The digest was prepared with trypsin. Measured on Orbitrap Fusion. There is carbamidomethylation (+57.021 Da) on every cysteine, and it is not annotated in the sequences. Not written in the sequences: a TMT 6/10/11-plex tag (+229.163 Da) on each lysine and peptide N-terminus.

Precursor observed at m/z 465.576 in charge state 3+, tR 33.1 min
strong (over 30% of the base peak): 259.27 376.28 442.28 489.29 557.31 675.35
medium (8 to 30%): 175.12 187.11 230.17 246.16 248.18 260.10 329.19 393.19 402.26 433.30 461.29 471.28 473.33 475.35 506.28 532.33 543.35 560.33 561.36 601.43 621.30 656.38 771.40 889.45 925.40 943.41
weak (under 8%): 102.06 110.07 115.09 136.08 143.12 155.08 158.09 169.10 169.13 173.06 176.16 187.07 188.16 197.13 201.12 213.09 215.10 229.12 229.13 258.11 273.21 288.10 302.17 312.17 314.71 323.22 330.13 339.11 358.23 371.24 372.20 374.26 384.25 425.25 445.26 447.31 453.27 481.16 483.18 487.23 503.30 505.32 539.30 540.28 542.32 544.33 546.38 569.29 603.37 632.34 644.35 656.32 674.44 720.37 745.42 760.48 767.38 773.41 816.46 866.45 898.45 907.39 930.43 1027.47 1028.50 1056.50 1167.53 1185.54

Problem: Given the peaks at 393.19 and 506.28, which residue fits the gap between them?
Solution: Gap: 113.09 | Match: leucine or isoleucine (L/I) | Residue mass: 113.08

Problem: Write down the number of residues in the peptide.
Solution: Length: 11 residues.

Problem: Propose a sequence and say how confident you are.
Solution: ATSADVDLM[Oxidation]AR - firm, 99%

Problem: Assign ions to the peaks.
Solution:
| m/z | ion |
|---|---|
| 175.12 | y1 |
| 246.16 | y2 |
| 393.19 | y3 |
| 506.28 | y4 |
| 621.30 | y5 |
| 720.37 | y6 |
| 402.26 | b2 |
| 489.29 | b3 |
| 560.33 | b4 |
| 675.35 | b5 |
| 889.45 | b7 |
| 158.09 | y1-NH3 |
| 229.13 | y2-NH3 |
| 329.19 | y3-CH4SO |
| 442.28 | y4-CH4SO |
| 557.31 | y5-CH4SO |
| 656.38 | y6-CH4SO |
| 771.40 | y7-CH4SO |
| 384.25 | b2-H2O |
| 471.28 | b3-H2O |
| 542.32 | b4-H2O |
| 273.21 | a1 |
| 374.26 | a2 |
| 461.29 | a3 |
| 532.33 | a4 |
| 330.13 | int(DVD) |
| 230.17 | intact tag |

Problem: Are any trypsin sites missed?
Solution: Zero.

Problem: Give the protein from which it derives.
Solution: Cell wall hydrolase CwlJ (cwlJ, P42249), residues 6 to 16.